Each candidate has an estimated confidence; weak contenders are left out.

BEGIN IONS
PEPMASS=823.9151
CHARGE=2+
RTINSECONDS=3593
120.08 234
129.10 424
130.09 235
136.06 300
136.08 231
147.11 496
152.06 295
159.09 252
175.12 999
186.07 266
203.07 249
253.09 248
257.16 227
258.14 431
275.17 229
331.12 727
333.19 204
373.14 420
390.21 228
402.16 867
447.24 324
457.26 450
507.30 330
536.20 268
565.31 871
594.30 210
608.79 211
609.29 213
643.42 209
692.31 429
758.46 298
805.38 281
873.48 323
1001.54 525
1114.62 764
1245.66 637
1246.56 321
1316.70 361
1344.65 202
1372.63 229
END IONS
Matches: {"SDQAMLQDDRVIQK": "99%"}
Mods: none
Elemental formula: C67H115N21O25S
Precursor mass error: +3.8 ppm
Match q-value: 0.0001
Protein match: Myosin-11 (nmy-1, Q20641)
Location: 374-387
Explained peaks:
129.10  y1-H2O
130.09  y1-NH3
147.11  y1
203.07  b2
257.16  y2-H2O
258.14  y2-NH3
275.17  y2
331.12  b3
402.16  b4
643.42  y5
758.46  y6
873.48  y7
1001.54  y8
1114.62  y9
1245.66  y10
1316.70  y11

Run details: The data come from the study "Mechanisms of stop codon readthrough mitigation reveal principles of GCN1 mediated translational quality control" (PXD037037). The study's record names Caenorhabditis elegans and Homo sapiens. Digest: trypsin. Fragment spectra were generated by HCD and measured on Q Exactive HF.